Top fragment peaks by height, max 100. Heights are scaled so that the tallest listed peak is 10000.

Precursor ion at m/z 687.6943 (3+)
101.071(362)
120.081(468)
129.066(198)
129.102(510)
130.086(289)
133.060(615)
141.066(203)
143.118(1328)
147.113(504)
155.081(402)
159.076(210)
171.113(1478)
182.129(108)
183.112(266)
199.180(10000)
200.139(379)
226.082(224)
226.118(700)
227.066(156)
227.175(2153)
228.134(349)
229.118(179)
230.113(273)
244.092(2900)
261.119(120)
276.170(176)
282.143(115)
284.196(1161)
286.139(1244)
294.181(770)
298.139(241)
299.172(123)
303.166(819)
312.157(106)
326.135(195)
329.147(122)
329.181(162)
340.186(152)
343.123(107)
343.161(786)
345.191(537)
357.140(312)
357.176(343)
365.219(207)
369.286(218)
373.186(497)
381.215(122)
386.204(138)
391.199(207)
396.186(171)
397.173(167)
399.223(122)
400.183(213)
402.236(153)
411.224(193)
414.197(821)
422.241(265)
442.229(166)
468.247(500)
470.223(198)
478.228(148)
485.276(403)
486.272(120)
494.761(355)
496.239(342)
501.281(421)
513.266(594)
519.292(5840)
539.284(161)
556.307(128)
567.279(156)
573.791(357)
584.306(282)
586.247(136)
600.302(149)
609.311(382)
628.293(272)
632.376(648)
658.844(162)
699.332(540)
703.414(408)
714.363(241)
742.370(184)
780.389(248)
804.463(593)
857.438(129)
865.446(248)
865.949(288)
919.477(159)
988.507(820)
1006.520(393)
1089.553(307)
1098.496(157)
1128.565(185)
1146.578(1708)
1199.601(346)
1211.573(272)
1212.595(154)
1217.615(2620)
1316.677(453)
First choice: (+57.02)-IIGLDQVAGMSDTALPGAFK [0.45]; else IIGLDQVAGM(+57.02)SDTALPGAFK [0.15]; else IIGLD(+57.02)QVAGMSDTALPGAFK [0.05]; else anything else [0.35]
Neutral mass: 2060.061 Da
Assigned peaks, taking the likeliest candidate: 101.071 is imm(Q); 120.081 is imm(F); 129.102 is y1-H2O; 130.086 is y1-NH3; 143.118 is a1; 147.113 is y1; 171.113 is b1; 183.112 is y3++; 226.118 is internal PGA; 228.134 is internal VAG; 276.170 is y2-H2O; 284.196 is b2; 286.139 is internal GLD; 294.181 is y2; 299.172 is internal QVA; 343.161 is internal DQV; 357.176 is internal LDQ; 365.219 is y3; 373.186 is internal PGAF; 399.223 is internal IGLD; 414.197 is internal GLDQ; 422.241 is y4; 494.761 is y10-H2O++; 519.292 is y5; 632.376 is y6; 703.414 is y7; 804.463 is y8; 988.507 is y10-H2O; 1006.520 is y10

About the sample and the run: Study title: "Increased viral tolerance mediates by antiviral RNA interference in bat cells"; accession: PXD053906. Sample origin: Pteropus alecto. Recorded for this sample: strain: PaKi (bat kidney cell line); material: cell lysate immunoprecipitate; treatment: Sindbis virus (SINV-GFP) infection; dose: MOI 0.5; time: 24 h post infection; extract: J2 anti-dsRNA antibody pull-down. Enzyme used for proteolysis: trypsin. Peptides were fragmented with HCD and the spectra were recorded on Q Exactive HF.